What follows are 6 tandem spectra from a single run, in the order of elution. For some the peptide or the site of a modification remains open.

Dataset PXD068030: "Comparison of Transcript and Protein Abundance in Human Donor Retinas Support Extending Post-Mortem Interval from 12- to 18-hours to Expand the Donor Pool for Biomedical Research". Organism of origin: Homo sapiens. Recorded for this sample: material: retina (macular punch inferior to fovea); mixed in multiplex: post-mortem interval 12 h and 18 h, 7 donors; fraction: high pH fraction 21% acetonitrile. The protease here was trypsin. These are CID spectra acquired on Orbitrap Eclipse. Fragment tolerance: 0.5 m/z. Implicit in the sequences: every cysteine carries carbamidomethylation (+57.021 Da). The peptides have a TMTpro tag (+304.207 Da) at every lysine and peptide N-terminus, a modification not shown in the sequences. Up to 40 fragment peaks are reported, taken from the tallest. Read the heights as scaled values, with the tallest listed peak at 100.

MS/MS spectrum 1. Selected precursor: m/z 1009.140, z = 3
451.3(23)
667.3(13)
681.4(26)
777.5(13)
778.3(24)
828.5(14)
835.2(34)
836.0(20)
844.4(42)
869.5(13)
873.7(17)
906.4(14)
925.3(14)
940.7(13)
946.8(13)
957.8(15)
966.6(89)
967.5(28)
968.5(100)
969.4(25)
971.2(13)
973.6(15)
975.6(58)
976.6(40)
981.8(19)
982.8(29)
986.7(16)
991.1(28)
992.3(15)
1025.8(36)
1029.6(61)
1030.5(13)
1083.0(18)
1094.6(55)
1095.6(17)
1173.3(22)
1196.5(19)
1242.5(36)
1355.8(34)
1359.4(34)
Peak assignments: 451.3 (y1+); 681.4 (y3+); 844.4 (y4+); 869.5 (b4+); 873.7 (b11++); 906.4 (y11-H2O++); 966.6 (b12++); 968.5 (b5+); 969.4 (b5+ isotope); 1029.6 (y13++); 1094.6 (y6+); 1095.6 (y6+ isotope); 1173.3 (b15++); 1196.5 (b7+)
Sequences that fit: {"YEDR(+0.98)VPMYEEQWSYYDDK": "high, 90%"}

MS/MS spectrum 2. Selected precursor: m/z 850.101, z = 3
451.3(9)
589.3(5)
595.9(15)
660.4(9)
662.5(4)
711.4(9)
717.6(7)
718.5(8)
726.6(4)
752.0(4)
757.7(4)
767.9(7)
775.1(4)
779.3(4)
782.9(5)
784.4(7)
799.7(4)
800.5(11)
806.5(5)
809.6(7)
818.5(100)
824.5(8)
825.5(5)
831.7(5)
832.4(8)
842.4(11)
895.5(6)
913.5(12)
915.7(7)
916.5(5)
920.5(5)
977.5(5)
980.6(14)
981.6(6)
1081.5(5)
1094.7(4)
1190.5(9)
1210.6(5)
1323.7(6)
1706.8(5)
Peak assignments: 589.3 (y5+); 595.9 (b9++); 660.4 (b10++); 782.9 (b12++); 818.5 (b13++); 824.5 (y8-H2O+); 825.5 (y8-H2O+ isotope); 842.4 (y8+); 895.5 (y9-H2O+); 913.5 (y9+); 977.5 (b7+); 980.6 (b17++); 1081.5 (y11-NH3+); 1094.7 (b19++); 1190.5 (b9+); 1706.8 (b14+)
Sequences that fit: {"NVSTGDVNVEMNAAPGVDLTQL": "low, 60%", "anything else": "low, 40%"}

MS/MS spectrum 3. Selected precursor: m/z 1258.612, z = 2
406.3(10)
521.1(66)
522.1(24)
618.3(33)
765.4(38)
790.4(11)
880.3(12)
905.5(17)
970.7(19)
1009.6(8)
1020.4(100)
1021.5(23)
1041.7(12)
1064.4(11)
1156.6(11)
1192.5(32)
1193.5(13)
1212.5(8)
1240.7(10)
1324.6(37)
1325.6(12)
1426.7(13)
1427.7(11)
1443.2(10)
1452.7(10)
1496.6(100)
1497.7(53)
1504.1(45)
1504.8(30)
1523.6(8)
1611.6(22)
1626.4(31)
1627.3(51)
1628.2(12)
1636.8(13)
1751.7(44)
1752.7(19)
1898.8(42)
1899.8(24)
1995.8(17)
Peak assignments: 406.3 (b1+); 618.3 (b3+); 765.4 (y7+); 880.3 (y8+); 905.5 (b6+); 1020.4 (b7+); 1021.5 (b7+ isotope); 1064.4 (y10+); 1192.5 (b9+); 1193.5 (b9+ isotope); 1324.6 (y12+); 1325.6 (y12+ isotope); 1452.7 (b11+); 1496.6 (y14+); 1497.7 (y14+ isotope); 1523.6 (b12+); 1611.6 (y15+); 1636.8 (b13+); 1751.7 (b14+); 1752.7 (b14+ isotope); 1898.8 (y18+); 1899.8 (y18+ isotope); 1995.8 (y19-H2O+)
Sequences that fit: {"TPDGTEN(+0.98)GDFLALDLGGTN(+0.98)FR": "high, 90%"}

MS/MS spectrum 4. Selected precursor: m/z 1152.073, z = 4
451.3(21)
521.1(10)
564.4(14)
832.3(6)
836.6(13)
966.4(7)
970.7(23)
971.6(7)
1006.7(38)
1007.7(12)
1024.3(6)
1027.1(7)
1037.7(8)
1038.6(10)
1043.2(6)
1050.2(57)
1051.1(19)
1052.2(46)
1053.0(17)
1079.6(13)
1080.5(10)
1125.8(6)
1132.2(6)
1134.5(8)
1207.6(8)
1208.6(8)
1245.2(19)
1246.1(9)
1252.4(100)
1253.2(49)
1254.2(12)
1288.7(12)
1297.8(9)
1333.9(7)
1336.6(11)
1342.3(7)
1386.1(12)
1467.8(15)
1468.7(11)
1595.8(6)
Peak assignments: 451.3 (y1+); 564.4 (y2+); 836.6 (y13++); 966.4 (b5+); 970.7 (b13++); 1006.7 (y16++); 1050.2 (y17++); 1052.2 (b14++); 1079.6 (b6+); 1080.5 (b6+ isotope); 1207.6 (b7+); 1245.2 (b18-H2O++); 1252.4 (y21++); 1288.7 (b19-H2O++); 1297.8 (b19++); 1333.9 (y22++); 1336.6 (b8+); 1467.8 (b22++)
Sequences that fit: {"R(+0.98)TFQQIQEEEDDDYPGSYSPQDPSAGPLLTEELIK": "very low, 30%", "anything else": "moderate, 70%"}

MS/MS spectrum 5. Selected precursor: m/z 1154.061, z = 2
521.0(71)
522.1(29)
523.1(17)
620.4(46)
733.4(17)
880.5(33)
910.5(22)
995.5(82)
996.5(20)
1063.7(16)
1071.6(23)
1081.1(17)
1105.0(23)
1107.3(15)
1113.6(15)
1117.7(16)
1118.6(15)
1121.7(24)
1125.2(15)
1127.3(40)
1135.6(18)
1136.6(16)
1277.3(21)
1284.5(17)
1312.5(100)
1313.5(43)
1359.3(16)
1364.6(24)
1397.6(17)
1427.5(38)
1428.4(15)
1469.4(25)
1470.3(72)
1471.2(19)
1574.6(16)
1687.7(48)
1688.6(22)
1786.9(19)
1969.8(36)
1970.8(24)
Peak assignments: 620.4 (b3+); 733.4 (b4+); 880.5 (b5+); 910.5 (y7+); 995.5 (b6+); 996.5 (b6+ isotope); 1284.5 (b8+); 1312.5 (y10+); 1313.5 (y10+ isotope); 1397.6 (b9+); 1427.5 (y11+); 1428.4 (y11+ isotope); 1574.6 (y12+); 1687.7 (y13+); 1688.6 (y13+ isotope); 1969.8 (b14+); 1970.8 (b14+ isotope)
Sequences that fit: {"SLDLFN(+0.98)CEITNLEDYR": "high, 90%"}

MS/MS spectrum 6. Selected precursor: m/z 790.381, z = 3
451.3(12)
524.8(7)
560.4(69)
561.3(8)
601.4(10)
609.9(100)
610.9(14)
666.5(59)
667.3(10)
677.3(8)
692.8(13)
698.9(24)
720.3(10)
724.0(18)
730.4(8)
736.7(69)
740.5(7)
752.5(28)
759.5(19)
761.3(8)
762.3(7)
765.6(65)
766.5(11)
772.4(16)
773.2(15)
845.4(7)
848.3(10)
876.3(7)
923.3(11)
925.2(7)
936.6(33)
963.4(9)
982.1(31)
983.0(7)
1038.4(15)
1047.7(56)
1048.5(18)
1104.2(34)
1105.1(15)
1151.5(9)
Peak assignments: 524.8 (b8++); 560.4 (b9++); 609.9 (b10++); 666.5 (b11++); 724.0 (b12++); 752.5 (b13++); 848.3 (y8-H2O+); 923.3 (y9+); 925.2 (b16++); 982.1 (b17++); 1038.4 (y10+); 1047.7 (b18++); 1104.2 (b19++); 1151.5 (y11+)
Sequences that fit: {"AEGSDVANAVLDGADCIMLSG": "low, 60%", "anything else": "low, 40%"}